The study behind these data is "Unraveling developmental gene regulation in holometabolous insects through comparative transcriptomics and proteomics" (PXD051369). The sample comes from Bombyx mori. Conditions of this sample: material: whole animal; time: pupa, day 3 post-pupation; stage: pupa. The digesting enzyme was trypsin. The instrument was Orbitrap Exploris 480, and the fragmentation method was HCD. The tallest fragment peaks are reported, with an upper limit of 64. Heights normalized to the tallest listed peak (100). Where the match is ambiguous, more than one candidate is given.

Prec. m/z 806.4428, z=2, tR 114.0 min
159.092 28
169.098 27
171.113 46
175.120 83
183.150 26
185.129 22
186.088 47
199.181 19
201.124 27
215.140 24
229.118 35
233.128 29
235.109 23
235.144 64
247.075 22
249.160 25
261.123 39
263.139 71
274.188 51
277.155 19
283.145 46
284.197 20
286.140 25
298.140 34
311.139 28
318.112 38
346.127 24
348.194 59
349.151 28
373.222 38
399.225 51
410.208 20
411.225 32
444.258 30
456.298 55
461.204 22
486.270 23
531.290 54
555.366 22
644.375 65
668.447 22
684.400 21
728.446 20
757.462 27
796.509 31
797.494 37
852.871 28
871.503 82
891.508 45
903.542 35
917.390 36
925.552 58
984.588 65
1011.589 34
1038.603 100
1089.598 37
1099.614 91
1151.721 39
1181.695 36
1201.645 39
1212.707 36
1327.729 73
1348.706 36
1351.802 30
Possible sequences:
1. MDALGLDVLVVPDVR [fairly confident]
PTMs: none | Theoretical neutral mass: 1610.8702 Da | Error: +0.5 ppm | Cleavages seen: 9 of 14 | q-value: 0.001 | From protein: Glycine cleavage system P protein (A0A8R2DPA1) | Taxon: Bombyx mori | Order taken from the database: M1-D2, G5-L6, D7-V8, P12-D13
Fragment annotation:
| m/z | ion |
|---|---|
| 175.12 | y1 |
| 247.08 | b2 |
| 274.19 | y2 |
| 318.11 | b3 |
| 486.27 | y4 |
| 684.40 | y6 |
| 797.49 | y7 |
| 1011.59 | y9 |
| 1181.70 | y11 |